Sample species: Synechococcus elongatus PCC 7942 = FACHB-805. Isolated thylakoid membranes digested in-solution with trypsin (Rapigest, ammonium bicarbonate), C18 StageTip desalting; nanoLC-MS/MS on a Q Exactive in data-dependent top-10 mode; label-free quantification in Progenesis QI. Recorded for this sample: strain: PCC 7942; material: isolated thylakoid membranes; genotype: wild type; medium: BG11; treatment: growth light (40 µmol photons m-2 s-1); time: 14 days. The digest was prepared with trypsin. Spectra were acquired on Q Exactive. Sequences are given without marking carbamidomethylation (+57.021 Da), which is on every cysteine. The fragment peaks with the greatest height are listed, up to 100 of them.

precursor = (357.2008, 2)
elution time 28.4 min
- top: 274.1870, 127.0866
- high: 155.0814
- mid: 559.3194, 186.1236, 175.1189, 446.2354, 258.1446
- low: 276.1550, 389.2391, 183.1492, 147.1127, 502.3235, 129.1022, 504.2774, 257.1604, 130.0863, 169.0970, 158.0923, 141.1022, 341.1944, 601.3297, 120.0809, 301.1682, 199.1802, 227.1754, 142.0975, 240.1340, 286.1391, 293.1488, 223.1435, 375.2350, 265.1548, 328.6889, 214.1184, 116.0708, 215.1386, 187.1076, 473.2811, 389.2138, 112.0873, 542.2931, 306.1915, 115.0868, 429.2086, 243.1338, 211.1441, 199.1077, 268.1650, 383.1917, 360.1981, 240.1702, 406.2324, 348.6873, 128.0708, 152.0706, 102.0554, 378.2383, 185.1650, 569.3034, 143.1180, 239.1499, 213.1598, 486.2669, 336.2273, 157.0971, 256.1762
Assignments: 112.0873 imm R-NH3, 127.0866 a2, 155.0814 b2, 158.0923 y1-NH3, 175.1189 y1, 183.1492 internal PL-CO, 211.1441 internal PL, 240.1702 a3, 256.1762 y2-H2O, 257.1604 y2-NH3, 268.1650 b3, 274.1870 y2, 286.1391 internal LGD, 328.6889 y6++, 348.6873 precursor-NH3++, 383.1917 internal PLGD, 389.2138 y3, 429.2086 y4-NH3, 446.2354 y4, 542.2931 y5-NH3, 559.3194 y5
Likeliest peptide: GPLGDVR - confident, 99%
Calculated mass: 712.3868 Da; Precursor error: +0.4 ppm; Explained intensity: 65%; Backbone bonds with an ion: 6 of 6; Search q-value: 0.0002; Protein match: Photosystem II protein PsbQ (Synpcc7942_1678, Q31ML1); Species: Synechococcus elongatus; Measured neutral mass: 712.387 Da